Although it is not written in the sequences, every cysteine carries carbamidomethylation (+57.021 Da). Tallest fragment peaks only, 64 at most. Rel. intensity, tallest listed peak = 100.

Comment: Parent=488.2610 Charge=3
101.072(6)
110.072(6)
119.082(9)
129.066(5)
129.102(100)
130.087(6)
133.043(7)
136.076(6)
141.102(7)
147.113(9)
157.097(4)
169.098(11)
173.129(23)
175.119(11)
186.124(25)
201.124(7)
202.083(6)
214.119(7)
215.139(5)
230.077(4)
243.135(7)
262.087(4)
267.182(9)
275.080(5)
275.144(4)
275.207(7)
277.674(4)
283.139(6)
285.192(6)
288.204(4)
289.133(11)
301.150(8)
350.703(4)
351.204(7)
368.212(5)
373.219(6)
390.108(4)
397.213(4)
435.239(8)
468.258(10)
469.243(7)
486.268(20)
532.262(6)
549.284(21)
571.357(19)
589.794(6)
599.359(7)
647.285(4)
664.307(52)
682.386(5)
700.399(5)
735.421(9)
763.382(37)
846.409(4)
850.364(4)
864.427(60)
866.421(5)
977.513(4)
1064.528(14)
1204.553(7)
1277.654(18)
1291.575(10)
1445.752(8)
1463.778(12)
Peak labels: 147.11 y1 | 275.21 y2 | 435.24 y3 | 549.28 y4 | 275.14 y4²⁺ | 664.31 y5 | 763.38 y6 | 864.43 y7 | 977.51 y8 | 1064.53 y9 | 589.79 y10²⁺ | 1277.65 y11 | 186.12 b2 | 285.19 b3 | 486.27 b5 | 599.36 b6 | 700.40 b7 | 350.70 b7²⁺ | 129.10 y1-H2O | 130.09 y1-NH3 | 532.26 y4-NH3 | 647.29 y5-NH3 | 846.41 y7-H2O | 169.10 b2-NH3 | 267.18 b3-H2O | 468.26 b5-H2O | 469.24 b5-NH3 | 682.39 b7-H2O | 571.36 a6 | 173.13 int(SI-CO) | 201.12 int(SI) | 202.08 int(NS) | 214.12 int(VN) | 215.14 int(IT) | 230.08 int(DN) | 275.08 int(NC) | 283.14 int(VNS-H2O) | 289.13 int(CK) | 301.15 int(VNS) | 390.11 int(DNC) | 133.04 imm C(cam)
Proposed peptides:
#1 GKVNSITVDNCKK | 99%
Formula: C60H107N19O21S; Theoretical neutral mass: 1461.7610 Da; Explained intensity: 80%; Bond coverage: 11 of 12; Order not shown by the fragments: G1-K2

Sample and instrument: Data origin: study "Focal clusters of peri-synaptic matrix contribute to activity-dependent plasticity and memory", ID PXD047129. Organism(s): Mus musculus. CS56 immunoprecipitates from synaptosomes and light membranes run on SDS gel, bands excised, reduced, alkylated, in-gel trypsin digested, ZipTip C18 cleanup; nanoAcquity BEH C18 nano-LC, Q Exactive HF, positive DDA top 20, HCD. The sample was digested using trypsin. Mass spectrometer: Q Exactive HF.